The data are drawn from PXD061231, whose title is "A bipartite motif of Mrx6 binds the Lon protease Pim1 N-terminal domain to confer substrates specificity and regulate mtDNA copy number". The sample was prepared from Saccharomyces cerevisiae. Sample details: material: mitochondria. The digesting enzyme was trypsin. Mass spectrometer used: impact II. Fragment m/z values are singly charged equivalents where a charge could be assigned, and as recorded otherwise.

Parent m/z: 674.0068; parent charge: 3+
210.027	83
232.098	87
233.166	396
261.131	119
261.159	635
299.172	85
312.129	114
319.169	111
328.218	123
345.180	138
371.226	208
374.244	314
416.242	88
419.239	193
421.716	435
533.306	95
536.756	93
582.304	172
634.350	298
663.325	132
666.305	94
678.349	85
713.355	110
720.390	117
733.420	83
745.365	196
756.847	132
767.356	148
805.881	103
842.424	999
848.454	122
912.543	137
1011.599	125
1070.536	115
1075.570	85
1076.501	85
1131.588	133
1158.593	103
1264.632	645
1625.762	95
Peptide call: QAEVGDILNMTDVTTLGSR
Est. probability: 0.90
Mods: none
Theoretical neutral mass: 2018.9943 Da
Precursor error: +2.1 ppm
Bond coverage: 6 of 18
Species: Saccharomyces cerevisiae
Peak assignments:
319.169,y3
533.306,y5
634.350,y6
713.355,b7
733.420,y7
848.454,y8